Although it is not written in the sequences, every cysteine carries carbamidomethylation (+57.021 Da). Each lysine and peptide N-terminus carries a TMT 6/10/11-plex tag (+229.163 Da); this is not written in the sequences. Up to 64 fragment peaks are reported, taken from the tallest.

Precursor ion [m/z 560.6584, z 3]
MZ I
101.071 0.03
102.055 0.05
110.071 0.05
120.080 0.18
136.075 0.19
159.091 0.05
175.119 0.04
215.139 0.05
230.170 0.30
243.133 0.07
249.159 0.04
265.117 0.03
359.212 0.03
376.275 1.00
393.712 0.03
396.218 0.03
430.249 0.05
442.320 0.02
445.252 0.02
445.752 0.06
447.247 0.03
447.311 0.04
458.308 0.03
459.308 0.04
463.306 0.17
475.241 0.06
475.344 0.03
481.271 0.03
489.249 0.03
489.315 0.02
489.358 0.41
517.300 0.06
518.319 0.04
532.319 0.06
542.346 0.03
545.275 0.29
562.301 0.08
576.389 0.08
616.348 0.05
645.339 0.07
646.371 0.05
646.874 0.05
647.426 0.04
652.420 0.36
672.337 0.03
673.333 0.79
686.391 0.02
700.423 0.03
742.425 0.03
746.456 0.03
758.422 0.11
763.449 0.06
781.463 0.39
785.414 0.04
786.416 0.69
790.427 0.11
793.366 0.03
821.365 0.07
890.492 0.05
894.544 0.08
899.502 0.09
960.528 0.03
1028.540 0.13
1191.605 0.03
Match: EADQIIEYLK
Posterior probability: 0.99
Modified residues: only the fixed ones
Chemical formula: C71[13C]8H128N14[15N]2O23
Precursor error: -0.8 ppm
Intensity explained: 72%
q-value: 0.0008
Protein match: tRNA-binding domain-containing protein (AIMP1, A0ABI7ZJ97)
Measured neutral mass: 1678.953 Da
Ions assigned:
101.071,imm(Q)
102.055,imm(E)
136.075,imm(Y)
215.139,int(IE-28)
230.170,tag ion
243.133,int(IE)
359.212,b1
376.275,y1
430.249,b2
489.358,y2
545.275,b3
645.339,a4
652.420,y3
673.333,b4
758.422,a5
763.449,y4-18
781.463,y4
786.416,b5
894.544,y5
899.502,b6
1028.540,b7
1191.605,b8

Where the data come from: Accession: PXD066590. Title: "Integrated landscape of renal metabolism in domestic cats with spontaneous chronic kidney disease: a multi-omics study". Organism: Felis catus. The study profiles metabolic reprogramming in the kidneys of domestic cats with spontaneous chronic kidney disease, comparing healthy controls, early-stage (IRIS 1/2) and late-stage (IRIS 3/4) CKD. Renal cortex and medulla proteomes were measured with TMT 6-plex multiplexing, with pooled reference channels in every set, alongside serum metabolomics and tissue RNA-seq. Experimental condition: material: kidney cortex. The proteins were cleaved with trypsin. The experiment used Orbitrap Fusion Lumos as its mass spectrometer.